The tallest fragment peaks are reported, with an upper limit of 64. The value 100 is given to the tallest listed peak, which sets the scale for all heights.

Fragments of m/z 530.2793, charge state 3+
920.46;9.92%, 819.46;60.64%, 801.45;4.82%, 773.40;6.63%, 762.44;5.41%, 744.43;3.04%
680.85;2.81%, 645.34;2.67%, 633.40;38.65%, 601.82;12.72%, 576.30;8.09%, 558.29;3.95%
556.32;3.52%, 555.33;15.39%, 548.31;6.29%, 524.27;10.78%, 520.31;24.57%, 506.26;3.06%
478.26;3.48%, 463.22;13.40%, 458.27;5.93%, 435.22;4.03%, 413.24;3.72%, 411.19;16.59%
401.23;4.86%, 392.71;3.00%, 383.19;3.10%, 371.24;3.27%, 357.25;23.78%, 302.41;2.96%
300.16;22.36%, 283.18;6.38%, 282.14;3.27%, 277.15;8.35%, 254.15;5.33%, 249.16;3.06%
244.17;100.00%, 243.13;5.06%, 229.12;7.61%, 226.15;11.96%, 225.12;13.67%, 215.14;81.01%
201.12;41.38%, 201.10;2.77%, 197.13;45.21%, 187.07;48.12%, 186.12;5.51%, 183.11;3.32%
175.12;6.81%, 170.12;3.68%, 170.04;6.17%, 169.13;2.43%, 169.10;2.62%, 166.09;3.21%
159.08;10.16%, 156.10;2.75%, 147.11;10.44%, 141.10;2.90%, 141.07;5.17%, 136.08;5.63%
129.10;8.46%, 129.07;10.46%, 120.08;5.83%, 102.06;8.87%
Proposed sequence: DIASPK[+57.0215]FSMPSPVR (75%)
Peak annotations: a2 at 201.12; b3 at 300.16; y5 at 555.33; y10^2 at 601.82; precursor-H2O^3 at 524.27; y8 at 920.46; b2 at 229.12; y1 at 175.12; y7 at 773.40; y4 at 458.27; Imm-F at 120.08; y3^2 at 186.12; b3-H2O at 282.14; y3 at 371.24; y12^2 at 680.85; y11^2 at 645.34

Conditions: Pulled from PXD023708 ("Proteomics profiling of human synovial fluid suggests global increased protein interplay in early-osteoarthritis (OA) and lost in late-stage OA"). The specimen is from Homo sapiens. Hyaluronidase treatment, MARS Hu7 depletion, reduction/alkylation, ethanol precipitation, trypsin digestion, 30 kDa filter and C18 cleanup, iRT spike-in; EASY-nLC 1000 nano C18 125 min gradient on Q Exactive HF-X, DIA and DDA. Sample conditions: material: synovial fluid; clinical group: knee osteoarthritis. Proteins were proteolysed with trypsin. Measured on Q Exactive HF-X (HCD).